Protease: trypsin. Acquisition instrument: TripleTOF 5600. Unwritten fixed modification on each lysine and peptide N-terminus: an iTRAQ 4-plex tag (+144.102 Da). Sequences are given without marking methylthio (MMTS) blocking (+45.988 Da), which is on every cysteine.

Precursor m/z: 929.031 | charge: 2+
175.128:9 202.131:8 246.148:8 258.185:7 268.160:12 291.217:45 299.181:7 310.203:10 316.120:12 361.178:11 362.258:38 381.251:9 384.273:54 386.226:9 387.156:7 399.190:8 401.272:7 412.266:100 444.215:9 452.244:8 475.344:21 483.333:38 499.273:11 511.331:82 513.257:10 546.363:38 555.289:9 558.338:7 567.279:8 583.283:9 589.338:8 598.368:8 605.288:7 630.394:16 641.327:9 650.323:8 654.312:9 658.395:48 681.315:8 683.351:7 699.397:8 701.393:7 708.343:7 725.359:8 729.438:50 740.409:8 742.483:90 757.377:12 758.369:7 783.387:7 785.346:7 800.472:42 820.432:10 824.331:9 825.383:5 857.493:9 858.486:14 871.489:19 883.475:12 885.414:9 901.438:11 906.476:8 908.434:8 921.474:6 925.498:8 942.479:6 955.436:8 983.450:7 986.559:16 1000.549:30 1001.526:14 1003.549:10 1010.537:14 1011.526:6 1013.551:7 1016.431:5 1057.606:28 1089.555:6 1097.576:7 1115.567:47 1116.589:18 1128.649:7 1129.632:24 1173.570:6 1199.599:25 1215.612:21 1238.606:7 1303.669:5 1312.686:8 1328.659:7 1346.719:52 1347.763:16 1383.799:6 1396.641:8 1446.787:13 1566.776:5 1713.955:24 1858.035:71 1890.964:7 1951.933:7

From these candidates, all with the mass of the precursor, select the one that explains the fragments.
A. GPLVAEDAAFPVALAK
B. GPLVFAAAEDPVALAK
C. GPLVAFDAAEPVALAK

B, which is GPLVFAAAEDPVALAK. The matched b and y ions number 11 for A, 18 for B and 14 for C.

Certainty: 99%
Interpreted peaks: 412.266 [b3]; 742.483 [y6]; 511.331 [b4]; 384.273 [a3]; 1346.719 [y12]; 729.438 [b6]; 658.395 [b5]; 1115.567 [b10]; 291.217 [y1]; 800.472 [b7]; 362.258 [y2]; 546.363 [y4]; 1000.549 [b9]; 1057.606 [y9]; 475.344 [y3]; 986.559 [y8]; 202.131 [b1]; 1128.649 [y10]; 1097.576 [b10-H2O]; 299.181 [b2]